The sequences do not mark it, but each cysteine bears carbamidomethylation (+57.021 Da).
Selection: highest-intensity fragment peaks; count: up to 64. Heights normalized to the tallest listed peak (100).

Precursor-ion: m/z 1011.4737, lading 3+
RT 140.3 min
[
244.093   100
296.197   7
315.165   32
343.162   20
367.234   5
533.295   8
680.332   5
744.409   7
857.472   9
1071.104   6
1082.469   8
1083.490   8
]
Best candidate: DAGVPVVAFTELLEDGSSYSEWM(ox)SDAIK (0.60)
Measured neutral mass: 3031.399 Da
Marked peaks: y(5) (533.295), y(6) +M(ox) (680.332), b(3) +DAG (244.093), b(4) +V (343.162), a(4) (315.165), int. VPV (296.197), int. PVVA (367.234)

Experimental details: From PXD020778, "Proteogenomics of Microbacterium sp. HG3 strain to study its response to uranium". Sample origin: Microbacterium sp. Sample details: strain: HG3. The enzyme used for digestion was trypsin. Spectrometer: Q Exactive HF.